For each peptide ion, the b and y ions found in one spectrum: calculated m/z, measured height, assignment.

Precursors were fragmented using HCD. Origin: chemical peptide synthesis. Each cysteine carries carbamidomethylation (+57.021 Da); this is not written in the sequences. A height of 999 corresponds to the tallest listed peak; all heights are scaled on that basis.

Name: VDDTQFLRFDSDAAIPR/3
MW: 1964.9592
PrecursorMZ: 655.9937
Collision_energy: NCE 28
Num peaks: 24
175.119 71 y1
215.103 106 b2
272.172 78 y2
330.130 95 b3
385.256 37 y3
431.177 24 b4
456.293 70 y4
488.248 34 b8²⁺
527.330 167 y5
559.236 11 b5
574.296 148 y10²⁺
619.296 45 b10²⁺
630.838 163 y11²⁺
642.357 64 y6
704.373 286 y12²⁺
706.304 22 b6
720.326 42 b12²⁺
729.389 83 y7
768.402 202 y13²⁺
818.926 308 y14²⁺
844.416 30 y8
876.439 296 y15²⁺
933.953 999 y16²⁺
991.484 27 y9

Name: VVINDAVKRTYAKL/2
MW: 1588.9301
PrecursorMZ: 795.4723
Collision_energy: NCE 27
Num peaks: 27
199.144 234 b2
260.197 134 y2
312.228 61 b3
331.234 75 y3
494.297 24 y4
525.327 30 y9²⁺
541.298 47 b5
582.840 25 y10²⁺
595.345 24 y5
612.335 41 b6
630.359 32 b11²⁺
639.862 169 y11²⁺
665.878 58 b12²⁺
696.404 479 y12²⁺
711.404 25 b7
729.925 999 b13²⁺
745.938 136 y13²⁺
751.446 110 y6
879.541 109 y7
978.609 92 y8
995.600 25 b9
1049.647 155 y9
1164.674 88 y10
1259.711 62 b11
1278.716 231 y11
1330.748 121 b12
1391.801 126 y12

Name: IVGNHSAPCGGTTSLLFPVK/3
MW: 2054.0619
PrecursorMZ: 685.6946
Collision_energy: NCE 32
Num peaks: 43
147.113 205 y1
213.160 194 b2
246.181 54 y2
270.181 10 b3
340.180 27 b7²⁺
343.234 999 y3
384.224 13 b4
388.706 34 b8²⁺
452.779 7 y8²⁺
468.721 19 b9²⁺
490.302 454 y4
497.232 24 b10²⁺
521.283 62 b5
525.743 46 b11²⁺
576.267 63 b12²⁺
603.386 208 y5
608.315 74 b6
626.791 11 b13²⁺
640.339 13 y12²⁺
670.307 17 b14²⁺
679.352 493 b7
688.866 131 y13²⁺
716.471 156 y6
726.849 11 b15²⁺
776.405 31 b8
803.503 316 y7
836.430 15 y16²⁺
904.550 207 y8
921.962 62 y18²⁺
936.436 71 b9
971.496 49 y19²⁺
993.457 46 b10
1005.598 66 y9
1050.479 90 b11
1062.619 62 y10
1119.641 153 y11
1151.526 24 b12
1279.672 48 y12
1339.606 6 b14
1376.724 105 y13
1447.761 21 y14
1452.690 12 b15
1534.793 14 y15

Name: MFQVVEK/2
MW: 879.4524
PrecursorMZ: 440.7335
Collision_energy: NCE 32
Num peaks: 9
147.113 400 y1
276.155 313 y2
279.116 163 b2
375.224 790 y3
407.175 170 b3
474.292 619 y4
506.243 40 b4
602.351 680 y5
749.419 999 y6

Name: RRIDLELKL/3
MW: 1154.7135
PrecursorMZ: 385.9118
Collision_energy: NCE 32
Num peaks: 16
132.102 151 y1
157.108 24 b2²⁺
213.650 5 b3²⁺
260.197 63 y2
271.164 693 b4²⁺
313.210 15 b2
327.706 98 b5²⁺
373.281 5 y3
392.227 999 b6²⁺
448.769 157 b7²⁺
502.324 15 y4
512.817 158 b8²⁺
541.320 47 b4
654.405 20 b5
783.447 93 b6
896.531 14 b7

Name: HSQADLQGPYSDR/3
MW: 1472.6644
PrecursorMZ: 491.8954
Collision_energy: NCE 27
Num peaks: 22
175.119 88 y1
225.098 50 b2
270.114 144 b5²⁺
290.146 40 y2
319.151 516 y5²⁺
326.656 219 b6²⁺
347.661 315 y6²⁺
353.157 53 b3
377.178 201 y3
390.685 54 b7²⁺
411.691 37 y7²⁺
419.196 119 b8²⁺
424.194 92 b4
468.233 27 y8²⁺
539.221 999 b5
540.241 399 y4
637.294 553 y5
652.305 425 b6
694.315 962 y6
780.363 144 b7
822.374 97 y7
837.385 111 b8

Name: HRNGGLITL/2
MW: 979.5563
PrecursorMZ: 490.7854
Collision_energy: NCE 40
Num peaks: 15
132.102 183 y1
233.119 12 b4²⁺
233.150 318 y2
261.630 246 b5²⁺
294.167 80 b2
318.172 268 b6²⁺
374.714 53 b7²⁺
408.210 21 b3
425.238 9 b8²⁺
465.232 17 b4
522.253 432 b5
635.337 999 b6
748.421 169 b7
843.505 14 y8
849.469 18 b8

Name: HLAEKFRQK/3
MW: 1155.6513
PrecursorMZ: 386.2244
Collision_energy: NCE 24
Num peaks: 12
147.113 49 y1
251.150 489 b2
289.674 234 y4²⁺
322.187 66 b3
353.722 299 y5²⁺
431.272 142 y3
451.230 180 b4
453.761 675 y7²⁺
505.780 181 b8²⁺
510.303 999 y8²⁺
578.341 320 y4
706.436 80 y5

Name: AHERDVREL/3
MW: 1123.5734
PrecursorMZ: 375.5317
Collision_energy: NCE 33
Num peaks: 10
132.102 153 y1
209.103 390 b2
305.141 87 b5²⁺
394.225 216 y6²⁺
417.246 143 y3
458.746 999 y7²⁺
516.314 549 y4
527.275 704 y8²⁺
609.274 69 b5
631.341 132 y5